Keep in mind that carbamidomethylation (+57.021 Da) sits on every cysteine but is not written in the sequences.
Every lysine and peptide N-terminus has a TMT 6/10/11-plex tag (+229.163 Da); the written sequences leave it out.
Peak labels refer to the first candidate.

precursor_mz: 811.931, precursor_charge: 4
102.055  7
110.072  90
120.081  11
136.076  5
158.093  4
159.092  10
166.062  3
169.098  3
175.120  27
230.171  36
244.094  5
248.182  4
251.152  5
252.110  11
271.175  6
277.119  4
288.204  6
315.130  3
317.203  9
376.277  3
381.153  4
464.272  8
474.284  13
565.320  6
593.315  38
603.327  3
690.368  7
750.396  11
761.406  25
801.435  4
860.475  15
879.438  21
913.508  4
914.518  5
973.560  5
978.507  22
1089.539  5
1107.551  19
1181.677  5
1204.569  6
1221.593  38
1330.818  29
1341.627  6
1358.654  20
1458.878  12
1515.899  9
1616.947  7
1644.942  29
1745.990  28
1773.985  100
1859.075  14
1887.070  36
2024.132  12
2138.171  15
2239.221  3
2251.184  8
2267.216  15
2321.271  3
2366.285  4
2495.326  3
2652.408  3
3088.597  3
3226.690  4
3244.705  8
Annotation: [(175.120, "y1"), (288.204, "y2"), (474.284, "y3"), (603.327, "y4"), (750.396, "y5"), (879.438, "y6"), (978.507, "y7"), (1107.551, "y8"), (1221.593, "y9"), (1358.654, "y10"), (2652.408, "y20"), (317.203, "b1"), (464.272, "b2"), (593.315, "b3"), (690.368, "b4"), (761.406, "b5"), (860.475, "b6"), (973.560, "b7"), (1330.818, "b8"), (1458.878, "b9"), (1515.899, "b10"), (1644.942, "b11"), (1773.985, "b12"), (1887.070, "b13"), (2024.132, "b14"), (2138.171, "b15"), (2267.216, "b16"), (2366.285, "b17"), (2495.326, "b18"), (158.093, "y1-NH3"), (271.175, "y2-NH3"), (1089.539, "y8-H2O"), (1204.569, "y9-NH3"), (1341.627, "y10-NH3"), (565.320, "a3"), (1616.947, "a11"), (1745.990, "a12"), (1859.075, "a13"), (2239.221, "a16"), (3244.705, "prec"), (169.098, "int PA"), (244.094, "int NE"), (251.152, "int IH"), (252.110, "int HN"), (277.119, "int FE"), (315.130, "int QGE"), (381.153, "int HNE"), (102.055, "imm(E)"), (110.072, "imm(H)"), (120.081, "imm(F)"), (159.092, "imm(W)"), (230.171, "tag ion")]
Candidates: {"SFEPAVLKQGEEIHNEVEFEWLR": 0.99}
Mods: only the fixed ones
Share of listed intensity explained: 94%
Backbone bonds with an ion: 22 of 22
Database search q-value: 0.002
Source protein: Alpha-ketoglutarate-dependent dioxygenase FTO (FTO, Q9C0B1)
Location: 358-380
Precursor neutral mass: 3243.695 Da
Residues whose order the peaks leave open: none

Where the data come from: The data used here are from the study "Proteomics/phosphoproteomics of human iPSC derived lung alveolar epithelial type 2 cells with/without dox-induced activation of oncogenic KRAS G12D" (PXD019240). The analysed material came from Homo sapiens. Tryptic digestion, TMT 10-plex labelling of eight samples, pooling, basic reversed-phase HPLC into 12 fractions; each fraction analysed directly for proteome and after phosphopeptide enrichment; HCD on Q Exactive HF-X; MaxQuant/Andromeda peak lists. Recorded for this sample: strain: iPSC line with NKX2-1 GFP and SFTPC tdTomato reporters; material: iPSC-derived alveolar epithelial type 2 cells; genotype: doxycycline-inducible KRAS G12D in AAVS1; extract: whole proteome; tmt mix: doxycycline vs vehicle. The digesting enzyme was trypsin. Spectrometer: Q Exactive HF-X. Fragment peaks have been charge-reduced to 1+ wherever their charge could be determined.